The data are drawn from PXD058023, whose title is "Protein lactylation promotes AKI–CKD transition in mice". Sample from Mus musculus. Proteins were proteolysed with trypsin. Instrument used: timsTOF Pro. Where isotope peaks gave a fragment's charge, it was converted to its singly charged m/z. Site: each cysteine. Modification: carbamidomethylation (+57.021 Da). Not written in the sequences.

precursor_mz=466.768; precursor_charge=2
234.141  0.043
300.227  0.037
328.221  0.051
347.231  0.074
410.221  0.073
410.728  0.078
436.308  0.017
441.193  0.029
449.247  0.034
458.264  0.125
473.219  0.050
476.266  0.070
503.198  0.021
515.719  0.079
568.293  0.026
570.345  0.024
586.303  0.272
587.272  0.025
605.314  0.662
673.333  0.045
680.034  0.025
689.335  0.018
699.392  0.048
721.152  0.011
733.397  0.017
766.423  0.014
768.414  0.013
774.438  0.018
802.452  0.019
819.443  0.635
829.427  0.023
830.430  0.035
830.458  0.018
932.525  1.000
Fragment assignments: y2+ 234.14 | a2+ 300.23 | b2+ 328.22 | y3+ 347.23 | y6++ 410.22 | precursor-NH3++ 458.26 | internal-K(hib)EE 473.22 | y4+ 476.27 | b4-H2O+ 568.29 | b4+ 586.30 | y5+ 605.31 | b5+ 699.39 | b6-H2O+ 768.41 | y6+ 819.44 | precursor+ 932.53
Peptide: LK(hib)EEISK (good, 90%)
Modified residues: hydroxyisobutyrylation on K2
Molecular formula: C41H73N9O15
Share of listed intensity explained: 85%
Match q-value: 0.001
Measured neutral mass: 931.521 Da
Order not fixed by the main ion series: S6-K7